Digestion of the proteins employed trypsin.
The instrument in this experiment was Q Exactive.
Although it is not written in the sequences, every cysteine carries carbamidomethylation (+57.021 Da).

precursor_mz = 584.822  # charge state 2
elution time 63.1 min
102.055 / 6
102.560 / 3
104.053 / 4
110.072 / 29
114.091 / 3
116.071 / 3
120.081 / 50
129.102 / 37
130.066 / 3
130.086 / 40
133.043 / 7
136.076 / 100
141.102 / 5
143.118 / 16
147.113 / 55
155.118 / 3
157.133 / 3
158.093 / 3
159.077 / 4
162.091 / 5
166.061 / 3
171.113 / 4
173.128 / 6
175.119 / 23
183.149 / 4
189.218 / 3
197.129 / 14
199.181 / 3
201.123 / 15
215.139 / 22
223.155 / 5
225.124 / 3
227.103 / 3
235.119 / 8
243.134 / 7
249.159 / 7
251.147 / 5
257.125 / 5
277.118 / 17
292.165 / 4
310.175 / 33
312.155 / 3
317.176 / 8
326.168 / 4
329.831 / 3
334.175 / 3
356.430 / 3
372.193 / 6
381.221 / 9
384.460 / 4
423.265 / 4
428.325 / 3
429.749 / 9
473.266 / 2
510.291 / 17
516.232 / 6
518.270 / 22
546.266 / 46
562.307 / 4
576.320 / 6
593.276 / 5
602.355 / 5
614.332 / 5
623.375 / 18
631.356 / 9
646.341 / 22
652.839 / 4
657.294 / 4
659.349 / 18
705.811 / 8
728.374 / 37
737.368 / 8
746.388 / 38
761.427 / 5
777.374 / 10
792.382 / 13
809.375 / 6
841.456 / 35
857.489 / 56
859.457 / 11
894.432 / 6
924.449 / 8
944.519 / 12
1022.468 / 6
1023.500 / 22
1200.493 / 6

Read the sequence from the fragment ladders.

The neutral mass of the precursor (m/z 584.822, 2+) is 1167.629 Da.

From the C-terminus, the y series, with water plus one proton (19.018) as its origin:
y1 147.113: +128.095 = K
y2 310.175: +163.062 = Y
y4 510.291: +200.116 = a gap (could be L/I + S, or T + V, in either order)
y5 623.375: +113.084 = L/I
y7 857.489: +234.114 = a gap (could be A + Y, or F + S, or H + P, in either order)
y8 944.519: +87.030 = S
Mass difference, last y ion to MH+: 224.12 = a stretch of undetermined residues

b series from the N-terminal end, starting value H+ (1.007):
b ion 225.124: +224.117 = a stretch of undetermined residues
b ion 312.155: +87.031 = S
b ion 546.266: +234.111 = a gap (could be A + Y, or F + S, or H + P, in either order)
b ion 659.349: +113.083 = L/I
b ion 746.388: +87.039 = S
Step from the final b ion to the whole peptide (MH+ - H2O): 404.24 = a stretch of undetermined residues

Across the two ladders, b 746.388 to the complement of y 310.175: 113.08 = L/I

That gives {224.117}S{234.111}LSLYK; these steps do not settle the rest. L stands for leucine or isoleucine, which have the same mass.

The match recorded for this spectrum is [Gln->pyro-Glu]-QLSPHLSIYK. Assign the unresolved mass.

224.117: [Gln->pyro-Glu]-QL, 224.116 by calculation
234.111: PH, 234.112 by calculation
Calculated mass 1167.629 Da; observed 1167.629 Da.

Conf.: 99%
Peak annotations:
147.113: y1
310.175: y2
510.291: y4
623.375: y5
857.489: y7
944.519: y8
225.124: b2
312.155: b3
546.266: b5
659.349: b6
746.388: b7
129.102: y1-H2O
130.086: y1-NH3
292.165: y2-H2O
728.374: b7-H2O
841.456: b8-H2O
197.129: a2
518.270: a5
631.356: a6
173.128: internal LS-CO
201.123: internal LS
223.155: internal HL-CO
235.119: internal PH
251.147: internal HL
110.072: imm(H)
136.076: imm(Y)